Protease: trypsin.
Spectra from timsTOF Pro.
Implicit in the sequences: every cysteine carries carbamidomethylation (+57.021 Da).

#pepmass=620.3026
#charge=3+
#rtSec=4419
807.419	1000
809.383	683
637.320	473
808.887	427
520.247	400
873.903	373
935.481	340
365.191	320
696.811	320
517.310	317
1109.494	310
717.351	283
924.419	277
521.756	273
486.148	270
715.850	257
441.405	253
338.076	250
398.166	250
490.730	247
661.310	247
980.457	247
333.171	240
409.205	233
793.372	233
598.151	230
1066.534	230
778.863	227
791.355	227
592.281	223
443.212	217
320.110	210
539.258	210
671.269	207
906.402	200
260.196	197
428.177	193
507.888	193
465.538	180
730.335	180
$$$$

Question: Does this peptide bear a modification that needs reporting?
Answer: No modifications to list.

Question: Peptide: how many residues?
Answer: A total of 16 residues.

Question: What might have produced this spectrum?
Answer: LEADLHNMQGLVEDFK (0.99)

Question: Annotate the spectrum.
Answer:
* 365.19 = int. LHN
* 409.21 = y3
* 520.25 = y4-H2O
* 637.32 = y5
* 715.85 = y12^2
* 717.35 = b13-NH3^2
* 793.37 = b7
* 807.42 = y7
* 808.89 = y14^2
* 809.38 = y14^2 isotope
* 906.40 = b8-H2O
* 924.42 = b8
* 935.48 = y8
* 1066.53 = y9
* 1109.49 = b10

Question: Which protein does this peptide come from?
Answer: Intermediate filament protein ON3 (P18520, Carassius auratus), residues 179 to 194; the same sequence is also encoded elsewhere (other genes: 34).

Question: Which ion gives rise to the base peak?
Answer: m/z 807.419 is due to y7, that is, the last 7 residues (GLVEDFK), charge 1+.

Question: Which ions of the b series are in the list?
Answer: b7, b8 and b10.